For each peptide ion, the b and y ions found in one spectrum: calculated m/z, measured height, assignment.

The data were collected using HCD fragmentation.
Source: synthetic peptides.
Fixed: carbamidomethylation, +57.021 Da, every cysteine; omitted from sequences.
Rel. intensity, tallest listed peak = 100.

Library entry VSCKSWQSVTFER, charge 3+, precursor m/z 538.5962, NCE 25
175.119 -- 5 = y1
187.108 -- 31 = b2
276.642 -- 7 = y4++
304.162 -- 4 = y2
326.177 -- 4 = y5++
347.138 -- 1 = b3
369.693 -- 2 = y6++
374.676 -- 3 = b6++
433.722 -- 3 = y7++
438.705 -- 15 = b7++
451.230 -- 18 = y3
475.233 -- 2 = b4
482.221 -- 14 = b8++
531.755 -- 4 = b9++
552.278 -- 86 = y4
562.265 -- 2 = b5
582.279 -- 3 = b10++
634.325 -- 11 = y10++
651.346 -- 19 = y5
714.340 -- 59 = y11++
738.378 -- 51 = y6
748.345 -- 5 = b6
757.856 -- 100 = y12++
866.437 -- 5 = y7
876.403 -- 4 = b7
963.435 -- 6 = b8
1052.516 -- 2 = y8
1139.548 -- 4 = y9

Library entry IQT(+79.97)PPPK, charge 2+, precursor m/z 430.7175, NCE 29
147.113 -- 11 = y1
242.150 -- 19 = b2
244.166 -- 20 = y2
341.218 -- 32 = y3
374.175 -- 7 = y6++
423.164 -- 6 = b3
438.271 -- 100 = y4
619.285 -- 17 = y5
747.344 -- 24 = y6

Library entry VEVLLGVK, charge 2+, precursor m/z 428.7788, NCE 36
147.113 -- 46 = y1
229.118 -- 100 = b2
246.181 -- 23 = y2
303.203 -- 80 = y3
328.187 -- 6 = b3
416.287 -- 73 = y4
529.371 -- 44 = y5
628.439 -- 55 = y6
757.482 -- 29 = y7

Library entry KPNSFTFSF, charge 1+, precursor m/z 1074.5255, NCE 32
226.155 -- 45 = b2
340.198 -- 50 = b3
400.187 -- 26 = y3
427.230 -- 31 = b4
574.298 -- 81 = b5
675.346 -- 66 = b6
822.414 -- 100 = b7
909.446 -- 59 = b8
946.430 -- 45 = y8

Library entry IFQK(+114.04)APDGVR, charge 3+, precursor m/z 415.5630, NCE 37
166.108 -- 1 = y3++
175.119 -- 28 = y1
261.160 -- 9 = b2
272.148 -- 12 = y5++
274.187 -- 2 = y2
331.209 -- 98 = y3
389.218 -- 3 = b3
446.236 -- 29 = y4
543.289 -- 100 = y5
614.326 -- 36 = y6
799.446 -- 3 = b6
856.464 -- 11 = y7

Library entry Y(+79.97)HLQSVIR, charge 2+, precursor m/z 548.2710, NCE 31
175.119 -- 21 = y1
288.203 -- 6 = y2
381.096 -- 100 = b2
387.271 -- 5 = y3
426.756 -- 49 = y7++
474.303 -- 26 = y4
494.180 -- 20 = b3
602.362 -- 54 = y5
622.238 -- 10 = b4
709.271 -- 3 = b5
715.446 -- 89 = y6
808.339 -- 6 = b6
852.505 -- 1 = y7
921.423 -- 5 = b7

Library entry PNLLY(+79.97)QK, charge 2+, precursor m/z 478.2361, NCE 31
147.113 -- 13 = y1
212.103 -- 100 = b2
275.171 -- 15 = y2
325.187 -- 39 = b3
438.271 -- 9 = b4
518.201 -- 86 = y3
631.285 -- 67 = y4
681.301 -- 9 = b5
744.369 -- 67 = y5
809.359 -- 2 = b6
858.412 -- 67 = y6

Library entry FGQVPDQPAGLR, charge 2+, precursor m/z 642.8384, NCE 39
175.119 -- 21 = y1
205.097 -- 23 = b2
288.203 -- 2 = y2
333.156 -- 53 = b3
345.224 -- 5 = y3
416.262 -- 2 = y4
427.230 -- 4 = y8++
432.224 -- 2 = b4
513.314 -- 25 = y5
641.373 -- 81 = y6
756.400 -- 11 = y7
853.453 -- 100 = y8
952.521 -- 10 = y9
1137.601 -- 1 = y11

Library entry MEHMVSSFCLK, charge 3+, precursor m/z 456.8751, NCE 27
147.113 -- 9 = y1
199.578 -- 2 = b3++
260.197 -- 13 = y2
261.090 -- 2 = b2
265.099 -- 8 = b4++
284.152 -- 9 = y4++
314.633 -- 4 = b5++
327.668 -- 8 = y5++
358.149 -- 4 = b6++
371.184 -- 3 = y6++
398.149 -- 80 = b3
420.228 -- 40 = y3
529.190 -- 41 = b4
554.768 -- 9 = y9++
567.296 -- 50 = y4
619.289 -- 14 = y10++
628.258 -- 22 = b5
654.328 -- 68 = y5
715.290 -- 4 = b6
741.360 -- 100 = y6
840.428 -- 20 = y7
971.469 -- 11 = y8

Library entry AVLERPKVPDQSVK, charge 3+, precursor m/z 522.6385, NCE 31
147.113 -- 7 = y1
171.113 -- 14 = b2
333.213 -- 1 = y3
337.179 -- 14 = y6++
386.714 -- 2 = y7++
447.282 -- 7 = b8++
461.272 -- 5 = y4
499.287 -- 4 = y9++
569.341 -- 2 = b5
576.299 -- 3 = y5
577.338 -- 3 = y10++
641.859 -- 13 = y11++
673.352 -- 23 = y6
698.401 -- 100 = y12++
747.936 -- 8 = y13++
772.420 -- 2 = y7
794.488 -- 5 = b7
893.557 -- 4 = b8
997.568 -- 1 = y9

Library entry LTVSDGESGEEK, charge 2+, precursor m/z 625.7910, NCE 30
147.113 -- 5 = y1
215.139 -- 31 = b2
276.155 -- 5 = y2
401.239 -- 2 = b4
462.219 -- 5 = y4
518.725 -- 6 = y10++
549.251 -- 14 = y5
678.294 -- 4 = y6
735.316 -- 26 = y7
850.342 -- 32 = y8
937.375 -- 100 = y9
1036.443 -- 64 = y10
1137.491 -- 18 = y11